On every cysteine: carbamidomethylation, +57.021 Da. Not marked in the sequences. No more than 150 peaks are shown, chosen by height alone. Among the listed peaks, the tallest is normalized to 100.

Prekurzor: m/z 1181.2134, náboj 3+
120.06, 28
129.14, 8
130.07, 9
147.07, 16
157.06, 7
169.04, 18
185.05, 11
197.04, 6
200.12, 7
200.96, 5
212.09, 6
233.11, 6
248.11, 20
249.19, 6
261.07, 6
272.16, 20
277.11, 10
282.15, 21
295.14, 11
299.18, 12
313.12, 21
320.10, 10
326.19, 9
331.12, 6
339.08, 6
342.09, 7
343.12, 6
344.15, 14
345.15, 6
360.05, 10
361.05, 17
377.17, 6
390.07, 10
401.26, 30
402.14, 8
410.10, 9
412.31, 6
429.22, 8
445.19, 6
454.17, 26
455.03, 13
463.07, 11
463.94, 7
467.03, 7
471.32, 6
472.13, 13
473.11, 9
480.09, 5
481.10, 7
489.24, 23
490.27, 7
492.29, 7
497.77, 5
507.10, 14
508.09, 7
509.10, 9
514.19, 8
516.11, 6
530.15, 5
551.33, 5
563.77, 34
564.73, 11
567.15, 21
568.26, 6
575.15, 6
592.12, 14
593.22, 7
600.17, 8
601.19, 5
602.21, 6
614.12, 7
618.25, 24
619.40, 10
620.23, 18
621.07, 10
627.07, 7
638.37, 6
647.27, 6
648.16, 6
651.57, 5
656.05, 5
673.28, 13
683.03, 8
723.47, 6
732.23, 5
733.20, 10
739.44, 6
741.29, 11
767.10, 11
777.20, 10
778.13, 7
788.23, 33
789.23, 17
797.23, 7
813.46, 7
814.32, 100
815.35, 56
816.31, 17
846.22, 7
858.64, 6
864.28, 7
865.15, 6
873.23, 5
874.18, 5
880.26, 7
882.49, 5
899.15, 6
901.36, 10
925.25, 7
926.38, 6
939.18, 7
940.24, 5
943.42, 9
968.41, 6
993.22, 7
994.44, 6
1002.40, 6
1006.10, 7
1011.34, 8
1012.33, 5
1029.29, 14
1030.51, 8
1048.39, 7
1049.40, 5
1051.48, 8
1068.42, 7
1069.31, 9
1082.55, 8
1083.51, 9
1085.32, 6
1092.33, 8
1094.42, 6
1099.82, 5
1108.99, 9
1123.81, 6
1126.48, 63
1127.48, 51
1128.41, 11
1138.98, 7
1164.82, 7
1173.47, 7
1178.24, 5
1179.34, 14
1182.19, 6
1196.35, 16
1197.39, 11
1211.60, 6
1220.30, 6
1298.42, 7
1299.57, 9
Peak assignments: y(1) at 147.07; y(2) at 248.11; y(3) at 361.05; y(4) at 489.24; y(5) at 618.25; y(7) at 814.32; y(10) at 1126.48; y(10)²⁺ at 563.77; y(21)²⁺ at 1173.47; b(8) at 777.20; b(9) at 864.28; b(10) at 1011.34; b(11) at 1068.42; b(12) at 1196.35; y(3)-NH3 at 344.15; b(9)-H2O at 846.22; immonium F at 120.06; y(4) M+1 at 490.27; y(5) M+1 at 619.40; y(7) M+1 at 815.35; b(10) M+1 at 1012.33; y(10) M+1 at 1127.48; b(12) M+1 at 1197.39
Ranking: {"LDGDGFGDSFGQPALFEDDLFGDPSQPVEQITK": "99%"}
Calculated mass: 3540.6209 Da; Explained intensity: 33%; Bonds covered: 12 of 32; Precursor neutral mass: 3540.618 Da

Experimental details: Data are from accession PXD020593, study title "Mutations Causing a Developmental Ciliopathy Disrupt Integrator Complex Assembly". The study's record names Drosophila melanogaster and Homo sapiens. Experimental condition: strain: S2. The peptides come from proteins digested with trypsin. For these measurements the instrument was Orbitrap Fusion. Low-resolution MS/MS; allow 0.5 m/z on fragment masses.